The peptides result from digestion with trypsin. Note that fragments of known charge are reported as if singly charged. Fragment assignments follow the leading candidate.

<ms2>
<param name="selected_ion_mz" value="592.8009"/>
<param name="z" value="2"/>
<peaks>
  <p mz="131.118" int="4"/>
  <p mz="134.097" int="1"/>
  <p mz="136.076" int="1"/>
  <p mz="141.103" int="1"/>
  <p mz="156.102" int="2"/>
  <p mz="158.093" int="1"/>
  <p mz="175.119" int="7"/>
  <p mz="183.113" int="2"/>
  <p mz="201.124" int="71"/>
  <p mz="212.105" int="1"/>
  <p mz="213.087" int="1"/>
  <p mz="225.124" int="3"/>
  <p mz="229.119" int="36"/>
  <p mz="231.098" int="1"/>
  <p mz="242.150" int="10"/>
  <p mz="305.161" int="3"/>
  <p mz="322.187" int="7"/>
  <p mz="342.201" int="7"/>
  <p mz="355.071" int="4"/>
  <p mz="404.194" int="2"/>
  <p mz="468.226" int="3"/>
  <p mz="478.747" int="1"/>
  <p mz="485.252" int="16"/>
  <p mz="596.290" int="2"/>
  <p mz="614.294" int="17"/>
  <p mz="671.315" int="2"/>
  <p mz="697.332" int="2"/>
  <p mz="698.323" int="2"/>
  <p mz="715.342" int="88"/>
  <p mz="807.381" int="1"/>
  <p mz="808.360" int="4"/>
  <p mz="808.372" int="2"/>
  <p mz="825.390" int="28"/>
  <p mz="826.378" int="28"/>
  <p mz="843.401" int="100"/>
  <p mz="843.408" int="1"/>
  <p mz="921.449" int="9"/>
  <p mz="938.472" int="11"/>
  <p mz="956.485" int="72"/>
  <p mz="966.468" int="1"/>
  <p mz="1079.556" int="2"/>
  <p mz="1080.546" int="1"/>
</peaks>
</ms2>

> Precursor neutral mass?
1183.587 Da, obtained as 2 × (m/z − 1.00728).

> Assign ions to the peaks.
175.12,y1 +R
322.19,y2 +F
485.25,y3 +Y
614.29,y4 +E
715.34,y5 +T
843.40,y6 +Q
956.49,y7 +I
478.75,y7++
229.12,b2 +DI
342.20,b3 +I
158.09,y1-NH3
305.16,y2-NH3
468.23,y3-NH3
697.33,y5-H2O
825.39,y6-H2O
826.38,y6-NH3
938.47,y7-H2O
201.12,a2
213.09,internal TE-H2O
231.10,internal TE
242.15,internal IQ
136.08,immonium Y

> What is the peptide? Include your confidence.
DIIQTEYFR
Chance of being right: 99%